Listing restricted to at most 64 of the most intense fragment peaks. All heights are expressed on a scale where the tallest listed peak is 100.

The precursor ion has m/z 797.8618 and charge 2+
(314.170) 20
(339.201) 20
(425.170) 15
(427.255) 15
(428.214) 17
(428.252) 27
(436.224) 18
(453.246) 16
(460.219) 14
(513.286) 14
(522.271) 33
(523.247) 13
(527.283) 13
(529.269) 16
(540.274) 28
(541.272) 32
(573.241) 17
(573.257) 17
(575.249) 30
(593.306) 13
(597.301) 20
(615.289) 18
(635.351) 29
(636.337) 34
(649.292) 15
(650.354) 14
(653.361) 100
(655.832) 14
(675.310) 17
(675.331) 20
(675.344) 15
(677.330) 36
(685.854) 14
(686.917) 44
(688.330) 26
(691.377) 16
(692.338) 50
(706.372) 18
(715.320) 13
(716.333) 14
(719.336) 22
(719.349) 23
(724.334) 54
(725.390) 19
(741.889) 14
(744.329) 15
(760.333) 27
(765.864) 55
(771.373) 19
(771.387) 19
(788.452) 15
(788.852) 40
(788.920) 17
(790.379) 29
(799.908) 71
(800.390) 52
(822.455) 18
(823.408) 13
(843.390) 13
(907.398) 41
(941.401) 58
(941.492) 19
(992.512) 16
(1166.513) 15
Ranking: {"FPNTDIYM(+15.99)SFTSR": "almost certain"}
Elemental formula: C71H103N17O23S
Calculated mass: 1593.7133 Da
Precursor error: -2.7 ppm
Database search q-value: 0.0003
Order not shown by the fragments: P2-T4, S9-R13
Identified fragments:
(314.170) 20 <unknown>
(339.201) 20 <unknown>
(425.170) 15 <unknown>
(427.255) 15 <unknown>
(428.214) 17 <unknown>
(428.252) 27 <unknown>
(436.224) 18 <unknown>
(453.246) 16 <unknown>
(460.219) 14 <b4>
(513.286) 14 <unknown>
(522.271) 33 <unknown>
(523.247) 13 <unknown>
(527.283) 13 <unknown>
(529.269) 16 <unknown>
(540.274) 28 <unknown>
(541.272) 32 <unknown>
(573.241) 17 <unknown>
(573.257) 17 <unknown>
(575.249) 30 <b5>
(593.306) 13 <unknown>
(597.301) 20 <y5>
(615.289) 18 <unknown>
(635.351) 29 <unknown>
(636.337) 34 <unknown>
(649.292) 15 <unknown>
(650.354) 14 <unknown>
(653.361) 100 <unknown>
(655.832) 14 <unknown>
(675.310) 17 <unknown>
(675.331) 20 <unknown>
(675.344) 15 <unknown>
(677.330) 36 <unknown>
(685.854) 14 <unknown>
(686.917) 44 <unknown>
(688.330) 26 <b6>
(691.377) 16 <unknown>
(692.338) 50 <unknown>
(706.372) 18 <unknown>
(715.320) 13 <y12-H2O^2>
(716.333) 14 <unknown>
(719.336) 22 <unknown>
(719.349) 23 <unknown>
(724.334) 54 <y12^2>
(725.390) 19 <unknown>
(741.889) 14 <unknown>
(744.329) 15 <y6>
(760.333) 27 <unknown>
(765.864) 55 <p-CH4SO^2>
(771.373) 19 <unknown>
(771.387) 19 <unknown>
(788.452) 15 <unknown>
(788.852) 40 <p-H2O^2>
(788.920) 17 <unknown>
(790.379) 29 <unknown>
(799.908) 71 <unknown>
(800.390) 52 <unknown>
(822.455) 18 <unknown>
(823.408) 13 <unknown>
(843.390) 13 <unknown>
(907.398) 41 <y7>
(941.401) 58 <unknown>
(941.492) 19 <unknown>
(992.512) 16 <unknown>
(1166.513) 15 <unknown>

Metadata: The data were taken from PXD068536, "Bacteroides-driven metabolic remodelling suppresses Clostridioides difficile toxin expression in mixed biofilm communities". organism=Phocaeicola dorei CL02T00C15. Recorded for this sample: strain: CL02T00C15; medium: SAB+ broth. The sample was digested using trypsin. The mass spectrometer was timsTOF Pro.